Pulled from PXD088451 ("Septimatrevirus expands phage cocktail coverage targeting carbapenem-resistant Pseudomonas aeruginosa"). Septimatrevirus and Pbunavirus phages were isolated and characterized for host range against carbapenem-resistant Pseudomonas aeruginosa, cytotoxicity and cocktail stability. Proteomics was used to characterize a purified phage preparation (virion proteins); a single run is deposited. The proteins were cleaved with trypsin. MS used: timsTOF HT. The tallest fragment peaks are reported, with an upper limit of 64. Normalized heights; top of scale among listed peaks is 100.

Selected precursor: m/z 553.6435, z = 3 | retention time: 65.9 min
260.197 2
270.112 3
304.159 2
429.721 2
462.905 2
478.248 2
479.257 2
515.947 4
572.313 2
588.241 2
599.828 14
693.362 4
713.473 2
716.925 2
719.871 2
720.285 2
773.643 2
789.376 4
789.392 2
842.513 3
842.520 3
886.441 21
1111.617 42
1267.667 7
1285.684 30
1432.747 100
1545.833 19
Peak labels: y_2 +IK at 260.197 | y_6 at 713.473 | y_7 +E at 842.513 | y_10 +PGD at 1111.617 | y_11(2+) +S at 599.828 | y_12 +S at 1285.684 | y_13 +F at 1432.747 | y_14 +L at 1545.833 | y_14(3+) at 515.947 | y_12-H2O at 1267.667 | int. PGD at 270.112
Suggested sequence: LLFSSPGDERPSLIK 99%
Modified residues: none
Chemical formula: C75H123N19O23
Theoretical neutral mass: 1657.9039 Da
Matched intensity: 80%
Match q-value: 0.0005
Residues the ladder does not order: P6-D8, R10-L13, I14-K15